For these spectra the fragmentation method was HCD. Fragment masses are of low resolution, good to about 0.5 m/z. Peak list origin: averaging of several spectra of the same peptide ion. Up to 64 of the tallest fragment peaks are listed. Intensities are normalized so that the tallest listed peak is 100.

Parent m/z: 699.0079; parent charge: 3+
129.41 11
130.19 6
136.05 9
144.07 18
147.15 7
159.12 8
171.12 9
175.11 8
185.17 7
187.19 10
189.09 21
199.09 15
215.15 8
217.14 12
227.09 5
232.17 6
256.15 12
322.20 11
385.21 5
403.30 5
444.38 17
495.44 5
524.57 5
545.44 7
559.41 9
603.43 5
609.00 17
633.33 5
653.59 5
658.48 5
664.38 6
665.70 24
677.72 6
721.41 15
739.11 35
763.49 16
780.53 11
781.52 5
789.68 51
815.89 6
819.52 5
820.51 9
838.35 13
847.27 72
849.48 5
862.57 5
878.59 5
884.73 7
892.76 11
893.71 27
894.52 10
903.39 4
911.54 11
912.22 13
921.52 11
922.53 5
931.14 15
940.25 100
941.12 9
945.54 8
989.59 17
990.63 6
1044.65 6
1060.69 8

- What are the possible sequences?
  DTGEDTFLRAPEGFDLVGR
Chance of being right: 99%

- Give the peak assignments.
  - y1, 175.11
- a2, 189.09
- b2-H2O, 199.09
- y2-NH3, 215.15
- b2, 217.14
- y2, 232.17
- b3-H2O, 256.15
- b4-H2O, 385.21
- b4, 403.30
- y4, 444.38
- y9 2+, 495.44
- y5, 559.41
- y11 2+, 609.00
- y12 2+, 665.70
- y13 2+, 739.11
- y7, 763.49
- y14-H2O 2+, 780.53
- y14 2+, 789.68
- y15 2+, 847.27
- y16 2+, 911.54
- y17-H2O 2+, 931.14
- y17 2+, 940.25
- y9, 989.59
- y10, 1060.69